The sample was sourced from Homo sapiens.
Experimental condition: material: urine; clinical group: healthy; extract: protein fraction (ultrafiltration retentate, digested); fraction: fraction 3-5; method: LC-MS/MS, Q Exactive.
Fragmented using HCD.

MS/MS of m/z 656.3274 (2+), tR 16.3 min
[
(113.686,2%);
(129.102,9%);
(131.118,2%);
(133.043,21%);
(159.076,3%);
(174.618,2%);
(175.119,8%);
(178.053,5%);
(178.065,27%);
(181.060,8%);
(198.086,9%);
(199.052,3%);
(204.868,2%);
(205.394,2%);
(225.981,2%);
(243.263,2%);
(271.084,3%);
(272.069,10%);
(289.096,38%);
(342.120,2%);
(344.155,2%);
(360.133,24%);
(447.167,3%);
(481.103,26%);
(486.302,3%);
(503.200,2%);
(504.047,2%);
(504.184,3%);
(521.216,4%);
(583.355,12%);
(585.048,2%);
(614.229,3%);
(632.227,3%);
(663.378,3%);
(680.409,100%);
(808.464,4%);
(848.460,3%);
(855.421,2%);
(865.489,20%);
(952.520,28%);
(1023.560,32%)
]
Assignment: C[Carbamidomethyl]QASGQPPPTIR
Probability: 99%
Modified residues: carbamidomethylation on C1
Organism: Homo sapiens
Observed mass: 1310.640 Da
Order taken from the database: C1-Q2, P9-I11
Peak annotations:
ion	m/z
y6	680.409
b2	289.096
y10	1023.560
y9	952.520
b3	360.133
a1	133.043
y8	865.489
y5	583.355
b2-17	272.069
y1	175.119
y7	808.464
y6-17	663.378
y4	486.302
b6-18	614.229
b4	447.167
y8-17	848.460
int. AS	159.076
b5	504.184
b2-18	271.084
b3-18	342.120
int. QASG	344.155